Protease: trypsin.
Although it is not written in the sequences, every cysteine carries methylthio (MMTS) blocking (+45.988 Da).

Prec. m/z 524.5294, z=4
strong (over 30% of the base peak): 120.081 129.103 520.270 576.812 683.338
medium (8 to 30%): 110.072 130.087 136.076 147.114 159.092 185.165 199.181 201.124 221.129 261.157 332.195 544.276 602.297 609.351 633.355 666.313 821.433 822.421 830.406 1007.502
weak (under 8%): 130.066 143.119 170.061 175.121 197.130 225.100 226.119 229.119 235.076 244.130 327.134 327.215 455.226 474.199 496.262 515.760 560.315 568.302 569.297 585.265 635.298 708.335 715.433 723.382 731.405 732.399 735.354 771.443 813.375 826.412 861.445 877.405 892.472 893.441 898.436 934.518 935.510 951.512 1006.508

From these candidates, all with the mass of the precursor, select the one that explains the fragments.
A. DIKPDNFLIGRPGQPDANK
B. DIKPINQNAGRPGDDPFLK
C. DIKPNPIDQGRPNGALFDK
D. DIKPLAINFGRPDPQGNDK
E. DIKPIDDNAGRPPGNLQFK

DIKPDNFLIGRPGQPDANK, choice A.

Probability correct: 0.99
Labelled peaks: Imm-F 120.081; y1-H2O 129.103; y1-NH3 130.087; y1 147.114; a2 201.124; internal QP 226.119; b2 229.119; y2-NH3 244.130; y2 261.157; internal PDN 327.134; internal IGR 327.215; y3 332.195; internal KPDN 455.226; internal PDNF 474.199; y10²⁺ 520.270; y5 544.276; y11-NH3²⁺ 568.302; b5 569.297; y11²⁺ 576.812; y12²⁺ 633.355; b6-NH3 666.313; b6 683.338; b7-NH3 813.375; y15²⁺ 821.433; y8 826.412; b7 830.406; y16-NH3²⁺ 861.445